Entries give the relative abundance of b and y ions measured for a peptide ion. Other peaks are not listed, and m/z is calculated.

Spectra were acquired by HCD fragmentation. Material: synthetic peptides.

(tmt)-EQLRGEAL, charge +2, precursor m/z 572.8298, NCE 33
471.7639; 1000 = b6(2+)
378.7319; 750 = b4(2+)
507.2825; 440 = b7(2+)
203.1390; 430 = y2
359.2128; 340 = b1
487.2714; 260 = b2
132.1019; 230 = y1
600.3555; 230 = b3
786.4468; 150 = y7
407.2426; 80 = b5(2+)
658.3882; 70 = y6
545.3042; 60 = y5
389.2031; 20 = y4
813.4780; 10 = b5

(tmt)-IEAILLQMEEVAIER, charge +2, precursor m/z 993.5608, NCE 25
656.4180; 1000 = b4
769.5021; 780 = b5
882.5862; 610 = b6
472.2969; 600 = b2
343.2543; 570 = b1
1217.6195; 570 = y10
1330.7035; 530 = y11
1104.5354; 520 = y9
175.1190; 510 = y1
543.3340; 440 = b3
976.4768; 360 = y8
1643.8673; 360 = y14
1010.6448; 350 = b7
1514.8247; 310 = y13
716.3937; 230 = y6
1443.7876; 230 = y12
587.3511; 200 = y5
845.4363; 190 = y7
488.2827; 170 = y4
1270.7278; 160 = b9
304.1616; 140 = y2
1399.7704; 130 = b10
1498.8389; 130 = b11
1141.6852; 120 = b8
417.2456; 110 = y3
1569.8760; 110 = b12

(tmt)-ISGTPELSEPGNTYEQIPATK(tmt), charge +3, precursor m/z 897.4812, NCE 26
645.4133; 1000 = y4
1143.6095; 346 = b9
588.3555; 115 = b4
323.2103; 77 = y4(2+)
376.2757; 77 = y1
758.4974; 77 = y5
774.4170; 77 = y12(2+)
814.4508; 77 = b6
927.5349; 77 = b7
1015.5985; 77 = y7
477.3234; 38 = y2
1014.5669; 38 = b8

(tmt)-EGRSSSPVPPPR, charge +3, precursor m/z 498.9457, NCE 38
515.2800; 1000 = b8(2+)
466.2773; 770 = y4
417.2194; 300 = b6(2+)
662.3984; 230 = y6
175.1190; 210 = y1
233.6423; 180 = y4(2+)
563.8063; 170 = b9(2+)
369.2245; 150 = y3
286.6713; 140 = b3(2+)
568.8122; 140 = y11(2+)
465.7458; 100 = b7(2+)
612.3327; 70 = b10(2+)
272.1717; 60 = y2
373.7034; 50 = b5(2+)
330.1873; 40 = b4(2+)
565.3456; 40 = y5
749.4304; 40 = y7
923.4945; 40 = y9
1029.5526; 40 = b8
359.2128; 30 = b1
836.4625; 30 = y8
416.2343; 20 = b2
833.4315; 20 = b6

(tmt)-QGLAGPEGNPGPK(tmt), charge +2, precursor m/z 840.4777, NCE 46
415.2502; 1000 = b2
358.2288; 700 = b1
528.3343; 630 = b3
473.3285; 600 = y2
627.4027; 600 = y4
599.3714; 320 = b4
530.3500; 250 = y3
656.3929; 240 = b5
376.2757; 220 = y1
1053.5526; 60 = b9
882.4882; 40 = b7
939.5097; 30 = b8
741.4457; 20 = y5
798.4671; 20 = y6
1024.5625; 10 = y8

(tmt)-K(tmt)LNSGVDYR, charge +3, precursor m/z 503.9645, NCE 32
586.8556; 1000 = b7(2+)
338.1823; 480 = y2
479.8079; 40 = b5(2+)
529.3422; 40 = b6(2+)
175.1190; 30 = y1
407.7812; 20 = b3(2+)
451.2972; 20 = b4(2+)
668.3873; 20 = b8(2+)
350.7597; 10 = b2(2+)
696.3311; 10 = y6
810.3741; 10 = y7
923.4581; 10 = y8

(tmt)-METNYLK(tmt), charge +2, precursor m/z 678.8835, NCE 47
376.2757; 1000 = y1
361.2107; 970 = b1
490.2533; 780 = b2
705.3439; 620 = b4
489.3598; 360 = y2
591.3010; 330 = b3
868.4072; 150 = b5
652.4232; 130 = y3
766.4661; 70 = y4
867.5137; 50 = y5
981.4913; 40 = b6
996.5563; 30 = y6

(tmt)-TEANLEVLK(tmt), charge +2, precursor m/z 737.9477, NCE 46
645.3405; 1000 = b4
460.2605; 880 = b2
376.2757; 590 = y1
331.2179; 480 = b1
531.2976; 480 = b3
887.4672; 400 = b6
489.3598; 330 = y2
758.4246; 320 = b5
588.4282; 160 = y3
717.4708; 80 = y4
986.5356; 50 = b7
830.5549; 30 = y5
944.5978; 10 = y6

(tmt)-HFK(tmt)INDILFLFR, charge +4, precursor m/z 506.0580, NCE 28
405.2413; 1000 = b6(3+)
607.3583; 690 = b6(2+)
582.3398; 480 = y4
663.9003; 410 = b7(2+)
695.4239; 340 = y5
435.2714; 190 = y3
442.9360; 150 = b7(3+)
720.4424; 140 = b8(2+)
436.2813; 120 = b3(2+)
322.1874; 80 = y2
366.8990; 60 = b5(3+)
367.2291; 60 = b1
291.6736; 50 = y4(2+)
480.6307; 50 = b8(3+)
492.8234; 50 = b4(2+)
328.8847; 30 = b4(3+)
348.2156; 30 = y5(2+)
549.8448; 30 = b5(2+)
175.1190; 20 = y1
291.1900; 20 = b3(3+)
793.9766; 20 = b9(2+)
808.5080; 20 = y6
923.5349; 10 = y7